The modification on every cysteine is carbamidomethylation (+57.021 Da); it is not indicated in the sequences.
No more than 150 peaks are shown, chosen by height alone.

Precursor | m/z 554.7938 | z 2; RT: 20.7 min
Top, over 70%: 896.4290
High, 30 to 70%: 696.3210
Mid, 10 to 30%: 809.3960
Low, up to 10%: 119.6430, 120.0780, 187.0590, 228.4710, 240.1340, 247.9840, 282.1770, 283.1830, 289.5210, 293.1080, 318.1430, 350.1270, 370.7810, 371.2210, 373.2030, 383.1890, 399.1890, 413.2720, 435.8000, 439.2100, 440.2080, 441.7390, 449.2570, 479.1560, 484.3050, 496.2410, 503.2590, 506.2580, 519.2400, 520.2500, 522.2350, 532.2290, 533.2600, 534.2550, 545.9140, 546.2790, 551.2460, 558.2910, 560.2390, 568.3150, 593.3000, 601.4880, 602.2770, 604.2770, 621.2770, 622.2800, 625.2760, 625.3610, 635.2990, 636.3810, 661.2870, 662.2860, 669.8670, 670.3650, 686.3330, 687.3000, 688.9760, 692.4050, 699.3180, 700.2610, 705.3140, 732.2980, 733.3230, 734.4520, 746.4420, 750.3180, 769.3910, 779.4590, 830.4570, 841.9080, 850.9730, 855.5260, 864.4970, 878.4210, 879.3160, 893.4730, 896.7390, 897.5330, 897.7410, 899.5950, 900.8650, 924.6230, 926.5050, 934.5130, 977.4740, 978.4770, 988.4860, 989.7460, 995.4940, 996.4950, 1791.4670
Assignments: 439.21 [y3 +YEK]; 496.24 [y4 +G]; 625.28 [y5 +E]; 696.32 [y6 +A]; 809.40 [y7 +L]; 896.43 [y8 +S]; 995.49 [y9 +V]; 413.27 [b4]; 484.31 [b5 +A]; 670.37 [b7 +EG]; 878.42 [y8-18]; 440.21 [y8-17^2+]; 977.47 [y9-18]; 282.18 [b3-18]; 546.28 [precursor-17^2+]; 293.11 [int. YE]; 283.18 [b3-18 isotope]; 978.48 [y9-18 isotope]; 996.50 [y9 isotope]
Peptide: LVSLAEGYEK, 99%
Calculated mass: 1107.5812 Da | Share of listed intensity explained: 80% | Bond coverage: 7 of 9 | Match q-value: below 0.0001 | Protein: MPN domain-containing protein (PDIGIT_LOCUS7997, A0A9W4XKG4) | Taxon: Periconia digitata | Measured neutral mass: 1107.573 Da | Stretches of unproven order: Y8-K10

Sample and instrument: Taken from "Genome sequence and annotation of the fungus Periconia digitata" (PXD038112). Source species: Periconia digitata. Digestion was done with trypsin. Mass spectrometer used: timsTOF Pro.